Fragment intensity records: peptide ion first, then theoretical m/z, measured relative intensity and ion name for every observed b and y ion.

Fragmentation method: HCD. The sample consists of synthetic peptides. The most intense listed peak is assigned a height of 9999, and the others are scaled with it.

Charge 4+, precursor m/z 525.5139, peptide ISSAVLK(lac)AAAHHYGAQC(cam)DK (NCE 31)
(147.1128 9999) y1
(201.1234 7958) b2
(211.5888 1588) y3^2
(262.1397 2095) y2
(275.6181 776) y4^2
(288.1554 635) b3
(359.1925 1083) b4
(386.2342 2292) b7^2
(422.1704 94) y3
(458.2609 5239) b5
(489.7085 126) y8^2
(510.2369 155) y13^3
(517.2756 5707) b15^3
(571.3450 1643) b6
(764.8517 749) y13^2
(771.4611 62) b7
(839.4390 1246) b16^2
(842.4982 443) b8
(949.9625 149) y17^2
(1121.6313 227) b11

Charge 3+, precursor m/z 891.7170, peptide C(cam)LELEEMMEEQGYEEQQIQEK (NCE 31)
(147.1128 9999) y1
(274.1220 3635) b2
(276.1554 5390) y2
(403.1646 5082) b3
(404.2140 3969) y3
(516.2487 2348) b4
(516.2538 2348) y8^2
(517.2980 7963) y4
(645.2913 512) b5
(645.3566 865) y5
(773.4152 3352) y6
(774.3339 1952) b6
(902.4578 3371) y7
(905.3743 2439) b7
(1031.5004 8002) y8
(1036.4148 1860) b8
(1165.4574 702) b9
(1194.5637 3391) y9
(1200.5145 113) y19^2
(1251.5852 4694) y10
(1294.5000 363) b10
(1379.6438 1472) y11
(1479.5801 188) b12

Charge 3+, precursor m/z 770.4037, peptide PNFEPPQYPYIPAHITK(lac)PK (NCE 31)
(147.1128 622) y1
(212.1030 8637) b2
(244.1656 2946) y2
(359.1714 4135) b3
(398.2398 2058) y6^2
(433.7584 201) y7^2
(444.2816 687) y3
(482.2847 4167) y8^2
(488.2140 5629) b4
(538.8268 446) y9^2
(545.3293 2888) y4
(585.2667 1666) b5
(658.4134 805) y5
(668.8848 352) y11^2
(682.3195 345) b6
(750.4165 620) y12^2
(795.4723 933) y6
(810.3781 2261) b7
(862.9722 1166) y14^2
(866.5094 307) y7
(911.4985 8813) y15^2
(933.4647 249) b16^2
(963.5622 9999) y8
(973.4414 3879) b8
(976.0198 132) y16^2
(1049.5541 1138) y17^2
(1070.4941 392) b9
(1076.6462 323) y9
(1106.5754 313) y18^2
(1233.5575 1088) b10
(1239.7096 628) y10
(1336.7623 3454) y11
(1499.8257 498) y12

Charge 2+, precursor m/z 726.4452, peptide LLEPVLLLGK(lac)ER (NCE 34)
(175.1190 2783) y1
(227.1754 4387) b2
(304.1616 451) y2
(356.2180 596) b3
(394.2372 504) y6^2
(504.2776 582) y3
(548.8398 435) y9^2
(552.3392 377) b5
(561.2991 5185) y4
(665.4232 382) b6
(674.3832 4360) y5
(787.4672 4423) y6
(900.5513 4953) y7
(999.6197 1010) y8
(1096.6725 9999) y9
(1225.7151 1876) y10

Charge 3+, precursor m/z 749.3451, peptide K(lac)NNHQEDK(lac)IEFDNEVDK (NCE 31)
(147.1128 4282) y1
(315.1663 1269) b2
(361.2082 3549) y3
(412.1883 204) b6^2
(429.2092 826) b3
(433.6982 170) y7^2
(469.7018 564) b7^2
(490.2508 1231) y4
(566.2681 1597) b4
(569.7598 7724) b8^2
(604.2937 3645) y5
(626.3018 478) b9^2
(654.8195 754) y10^2
(694.3267 2068) b5
(719.3206 4028) y6
(764.3574 231) b11^2
(823.3693 1742) b6
(866.3890 6923) y7
(878.8923 133) b13^2
(938.3962 6435) b7
(943.4136 230) b14^2
(966.4345 369) y15^2
(995.4316 9999) y8
(1023.4560 1556) y16^2
(1108.5157 3698) y9
(1138.5123 6152) b8
(1251.5964 752) b9
(1380.6390 342) b10

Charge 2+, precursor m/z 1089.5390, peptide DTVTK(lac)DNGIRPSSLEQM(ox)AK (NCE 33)
(147.1128 5585) y1
(217.0819 5131) b2
(218.1499 6806) y2
(316.1503 3767) b3
(365.1853 5307) y3
(417.1980 9320) b4
(493.2439 2937) y4
(617.3141 1116) b5
(723.8721 5107) y13^2
(903.4054 2088) b8
(931.9675 4975) y16^2
(1006.4874 3435) y9
(1016.4862 2110) b18^2
(1016.4895 2110) b9
(1032.0255 2446) y18^2
(1162.5885 2510) y10
(1172.5906 9999) b10
(1446.7369 1952) y13
(1556.7915 2068) b14
(1561.7639 1616) y14
(1685.8341 8500) b15
(1813.8927 3244) b16

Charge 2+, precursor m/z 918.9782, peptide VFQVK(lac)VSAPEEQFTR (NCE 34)
(175.1190 3115) y1
(247.1441 1356) b2
(375.2027 4253) b3
(474.2711 934) b4
(551.2936 633) y4
(674.3872 746) b5
(680.3362 1007) y5
(906.4316 5239) y7
(977.4687 2201) y8
(1064.5007 9999) y9
(1163.5691 5703) y10
(1363.6852 5556) y11
(1462.7537 2116) y12